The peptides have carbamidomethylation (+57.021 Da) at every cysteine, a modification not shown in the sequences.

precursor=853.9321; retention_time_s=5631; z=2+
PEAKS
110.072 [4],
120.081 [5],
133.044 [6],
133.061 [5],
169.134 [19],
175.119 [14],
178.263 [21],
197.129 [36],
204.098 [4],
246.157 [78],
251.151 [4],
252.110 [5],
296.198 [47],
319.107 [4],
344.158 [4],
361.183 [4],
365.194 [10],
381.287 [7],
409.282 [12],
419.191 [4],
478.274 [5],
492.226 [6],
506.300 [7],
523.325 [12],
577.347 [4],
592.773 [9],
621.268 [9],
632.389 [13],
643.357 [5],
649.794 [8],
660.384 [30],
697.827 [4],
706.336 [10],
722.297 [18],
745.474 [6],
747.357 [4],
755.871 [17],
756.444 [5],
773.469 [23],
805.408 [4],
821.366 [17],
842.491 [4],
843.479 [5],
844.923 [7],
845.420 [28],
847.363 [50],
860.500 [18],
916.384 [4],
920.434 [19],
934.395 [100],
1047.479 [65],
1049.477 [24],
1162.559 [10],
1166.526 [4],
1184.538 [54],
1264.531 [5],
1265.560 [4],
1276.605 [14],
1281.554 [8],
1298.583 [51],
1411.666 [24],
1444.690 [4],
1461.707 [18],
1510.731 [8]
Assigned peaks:
175.119 → y1
246.157 → y2
361.183 → y3
492.226 → y4
621.268 → y5
847.363 → y7
934.395 → y8
1047.479 → y9
1184.538 → y10
592.773 → y10^2+
1298.583 → y11
649.794 → y11^2+
1411.666 → y12
706.336 → y12^2+
1510.731 → y13
755.871 → y13^2+
805.408 → y14^2+
197.129 → b2
296.198 → b3
409.282 → b4
523.325 → b5
660.384 → b6
773.469 → b7
860.500 → b8
1461.707 → b13
344.158 → y3-17
916.384 → y8-18
1166.526 → y10-18
1281.554 → y11-17
697.827 → y12-17^2+
747.357 → y13-17^2+
506.300 → b5-17
643.357 → b6-17
756.444 → b7-17
842.491 → b8-18
843.479 → b8-17
1444.690 → b13-17
169.134 → a2
381.287 → a4
632.389 → a6
745.474 → a7
844.923 → precursor-18^2+
845.420 → precursor-17^2+
251.151 → HL internal
252.110 → NH internal
365.194 → LNH internal
110.072 → Imm-H
Peptide call: PVVLNHLSPEEMDAR [99%]
Modifications: none
Elemental formula: C73H119N21O24S
Calculated mass: 1705.8458 Da
Intensity explained: 84%
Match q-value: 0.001
Organism: Rhizobium etli
Neutral mass: 1705.850 Da
Residues the ladder does not order: P9-E10

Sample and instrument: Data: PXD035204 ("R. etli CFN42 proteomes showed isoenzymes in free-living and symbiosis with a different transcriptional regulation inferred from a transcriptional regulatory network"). This sample is of Rhizobium etli CFN 42 origin. Conditions of this sample: strain: CFN42; material: free-living cells; setting: free-living culture; time: 6 h growth; medium: minimal medium with ammonium chloride and succinate. The digestion used trypsin. Spectra from LTQ, fragmentation method HCD.